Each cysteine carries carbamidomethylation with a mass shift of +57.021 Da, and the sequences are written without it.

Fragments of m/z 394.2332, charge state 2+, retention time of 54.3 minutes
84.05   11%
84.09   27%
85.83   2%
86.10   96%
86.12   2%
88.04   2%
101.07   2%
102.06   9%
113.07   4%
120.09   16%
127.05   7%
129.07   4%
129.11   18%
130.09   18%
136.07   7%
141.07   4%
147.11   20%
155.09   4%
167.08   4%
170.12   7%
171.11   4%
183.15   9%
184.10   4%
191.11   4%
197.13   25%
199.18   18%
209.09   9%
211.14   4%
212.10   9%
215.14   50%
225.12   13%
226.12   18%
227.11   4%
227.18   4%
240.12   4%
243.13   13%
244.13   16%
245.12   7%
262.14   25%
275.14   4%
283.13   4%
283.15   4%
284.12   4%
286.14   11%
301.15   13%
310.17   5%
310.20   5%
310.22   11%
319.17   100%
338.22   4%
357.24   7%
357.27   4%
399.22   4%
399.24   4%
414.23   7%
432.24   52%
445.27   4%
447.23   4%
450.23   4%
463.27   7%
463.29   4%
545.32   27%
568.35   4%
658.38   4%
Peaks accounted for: 147.11 y1 +K, 262.14 y2 +D, 319.17 y3 +G, 432.24 y4 +I, 545.32 y5 +I, 243.13 b2 +EL, 244.13 y2-H2O, 245.12 y2-NH3, 301.15 y3-H2O, 414.23 y4-H2O, 225.12 b2-H2O, 338.22 b3-H2O, 215.14 a2, 171.11 internal IG, 199.18 internal LI-CO, 227.18 internal LI, 286.14 internal IGD, 399.22 internal IIGD, 88.04 immonium D
First choice: ELIIGDK
Conf.: confident, 99%
Alternative assignments: none found
Chemical formula: C35H62N8O12
Theoretical neutral mass: 786.4487 Da
Precursor mass error: +4.0 ppm
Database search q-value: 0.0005
Source protein: ATP synthase subunit alpha (atpA, P55987)
Location: 166-172
Organism: Helicobacter pylori

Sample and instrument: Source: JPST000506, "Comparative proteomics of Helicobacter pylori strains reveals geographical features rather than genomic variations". Conditions of this sample: organism: Helicobacter pylori. enzyme=trypsin.